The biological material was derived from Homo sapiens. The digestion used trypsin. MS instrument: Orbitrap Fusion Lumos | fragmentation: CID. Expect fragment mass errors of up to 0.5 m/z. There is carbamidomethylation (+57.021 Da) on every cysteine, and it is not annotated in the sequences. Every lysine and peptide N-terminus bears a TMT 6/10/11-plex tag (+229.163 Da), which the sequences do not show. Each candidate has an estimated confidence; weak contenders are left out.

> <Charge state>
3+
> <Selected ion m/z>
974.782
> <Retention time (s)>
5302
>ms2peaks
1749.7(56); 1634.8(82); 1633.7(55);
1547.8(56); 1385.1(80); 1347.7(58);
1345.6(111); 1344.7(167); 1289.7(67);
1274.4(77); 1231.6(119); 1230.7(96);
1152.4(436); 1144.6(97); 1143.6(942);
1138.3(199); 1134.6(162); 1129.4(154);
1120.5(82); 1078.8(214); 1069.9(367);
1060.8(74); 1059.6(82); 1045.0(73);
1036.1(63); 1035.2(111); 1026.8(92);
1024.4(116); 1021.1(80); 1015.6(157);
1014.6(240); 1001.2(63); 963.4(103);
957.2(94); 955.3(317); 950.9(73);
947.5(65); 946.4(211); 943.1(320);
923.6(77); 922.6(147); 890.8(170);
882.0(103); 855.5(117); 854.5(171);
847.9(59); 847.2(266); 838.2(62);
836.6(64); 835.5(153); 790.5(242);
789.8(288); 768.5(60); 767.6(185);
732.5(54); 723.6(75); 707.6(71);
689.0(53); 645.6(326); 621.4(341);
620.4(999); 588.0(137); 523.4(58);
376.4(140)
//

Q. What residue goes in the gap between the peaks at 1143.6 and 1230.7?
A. With a residue mass of 87.0, serine (S) matches the gap of 87.1.

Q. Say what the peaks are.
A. 376.4 y1 +K, 523.4 y2 +F, 620.4 y3 +P, 767.6 y4 +F, 854.5 y5 +S, 1014.6 y6 +C, 1143.6 y7 +E, 1230.7 y8 +S, 1344.7 y9 +N, 1633.7 y12 +SSD, 1001.2 y15++ +HDD, 707.6 b5, 835.5 b6 +Q, 922.6 b7 +S, 1059.6 b8 +H, 588.0 b9++ +D, 1289.7 b10 +D, 645.6 b10++, 689.0 b11++ +S, 732.5 b12++ +S, 789.8 b13++ +D, 847.2 b14++ +N, 890.8 b15++ +S, 955.3 b16++ +E, 1035.2 b17++ +C, 1078.8 b18++ +S, 1152.4 b19++ +F, 1274.4 b21++ +PF, 723.6 b12-H2O++, 838.2 b14-H2O++, 1069.9 b18-H2O++ or b18-NH3++, 621.4 y3 isotope, 768.5 y4 isotope, 855.5 y5 isotope, 923.6 b7 isotope, 1015.6 y6 isotope, 1144.6 y7 isotope, 1345.6 y9 isotope

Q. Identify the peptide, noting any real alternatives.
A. AVSGYQSHDDSSDNSECSFPFK 0.99

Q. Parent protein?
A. Zinc finger MYM-type protein 2 (ZMYM2, Q9UBW7), residues 1050 to 1071.

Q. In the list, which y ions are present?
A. y1, y2, y3, y4, y5, y6, y7, y8, y9, y12 and y15.

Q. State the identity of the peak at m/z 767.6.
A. The peak at m/z 767.6 belongs to y4, i.e. the last 4 residues (FPFK), charge 1+.

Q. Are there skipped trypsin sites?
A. The peptide contains none.